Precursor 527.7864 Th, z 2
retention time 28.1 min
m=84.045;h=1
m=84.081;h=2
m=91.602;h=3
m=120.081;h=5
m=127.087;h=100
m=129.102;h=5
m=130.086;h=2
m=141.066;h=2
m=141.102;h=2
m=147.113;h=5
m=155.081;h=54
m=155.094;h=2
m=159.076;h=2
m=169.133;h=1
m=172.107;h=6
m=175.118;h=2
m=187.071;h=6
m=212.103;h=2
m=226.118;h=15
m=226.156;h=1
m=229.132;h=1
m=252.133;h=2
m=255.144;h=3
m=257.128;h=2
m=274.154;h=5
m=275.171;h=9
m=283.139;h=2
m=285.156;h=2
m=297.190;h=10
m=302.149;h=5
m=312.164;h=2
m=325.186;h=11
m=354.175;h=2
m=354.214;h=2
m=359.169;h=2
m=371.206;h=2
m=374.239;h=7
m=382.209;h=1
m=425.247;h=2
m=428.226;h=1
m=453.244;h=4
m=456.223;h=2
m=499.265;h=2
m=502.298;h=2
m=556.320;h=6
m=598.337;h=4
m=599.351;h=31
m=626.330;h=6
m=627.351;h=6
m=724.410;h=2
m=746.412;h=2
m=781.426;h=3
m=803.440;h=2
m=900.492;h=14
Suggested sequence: GPPGFPGAVGAK (near certain)
Modified residues: none
Molecular formula: C49H75N13O13
Error: -2.4 ppm
Bonds covered: 8 of 11
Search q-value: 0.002
Protein match: Collagen alpha-1(I) chain (COL1A1, P02452)
Peptide ends: one end was not made by the enzyme
Order taken from the database: G1-P2, G7-A8, G10-A11
Labelled peaks: 147.113: y1 | 275.171: y3 | 374.239: y4 | 502.298: y6 | 599.351: y7 | 746.412: y8 | 803.440: y9 | 900.492: y10 | 155.081: b2 | 252.133: b3 | 456.223: b5 | 129.102: y1-H2O | 130.086: y1-NH3 | 127.087: a2 | 428.226: a5 | 226.118: PGA internal | 285.156: GAVG internal | 302.149: PGF internal | 325.186: PGAV internal | 359.169: GFPG internal | 382.209: PGAVG internal | 453.244: PGAVGA internal | 84.081: immonium K-NH3 | 120.081: immonium F

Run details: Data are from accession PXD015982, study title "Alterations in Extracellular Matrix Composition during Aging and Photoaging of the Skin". Material from Homo sapiens was analysed. The sample: material: skin, hip; extract: insoluble ECM fraction (CNBr digest). The peptides come from proteins digested with trypsin. Instrument of acquisition: LTQ Orbitrap Velos.